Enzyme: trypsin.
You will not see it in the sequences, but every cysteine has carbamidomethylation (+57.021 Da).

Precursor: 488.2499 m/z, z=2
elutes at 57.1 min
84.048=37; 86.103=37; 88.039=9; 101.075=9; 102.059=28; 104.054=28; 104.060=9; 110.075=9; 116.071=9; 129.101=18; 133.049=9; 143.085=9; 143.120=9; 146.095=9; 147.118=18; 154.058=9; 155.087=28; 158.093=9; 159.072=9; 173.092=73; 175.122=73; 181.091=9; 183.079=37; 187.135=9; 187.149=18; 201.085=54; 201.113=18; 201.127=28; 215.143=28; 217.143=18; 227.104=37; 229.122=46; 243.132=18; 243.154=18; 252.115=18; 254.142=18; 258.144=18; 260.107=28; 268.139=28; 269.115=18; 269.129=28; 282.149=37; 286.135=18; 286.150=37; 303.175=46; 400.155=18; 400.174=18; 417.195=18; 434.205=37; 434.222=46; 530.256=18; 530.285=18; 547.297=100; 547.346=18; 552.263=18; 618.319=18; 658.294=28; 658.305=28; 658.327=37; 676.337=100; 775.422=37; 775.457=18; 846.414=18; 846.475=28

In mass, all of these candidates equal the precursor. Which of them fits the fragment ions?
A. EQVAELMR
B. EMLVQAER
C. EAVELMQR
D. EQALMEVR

C = EAVELMQR.

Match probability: 0.99
Peak assignments:
a1: 102.06
immonium M: 104.05
y1-NH3: 158.09
a2: 173.09
y1: 175.12
b2-H2O: 183.08
b2: 201.09
internal VE-CO: 201.13
internal EL-CO: 215.14
internal VE: 229.12
internal EL: 243.13
internal MQ: 260.11
b3-H2O: 282.15
y2-NH3: 286.15
y2: 303.18
y3-NH3: 417.20
y3: 434.22
y4-NH3: 530.29
y4: 547.30
y5-H2O: 658.33
y5: 676.34
y6: 775.42
y7: 846.48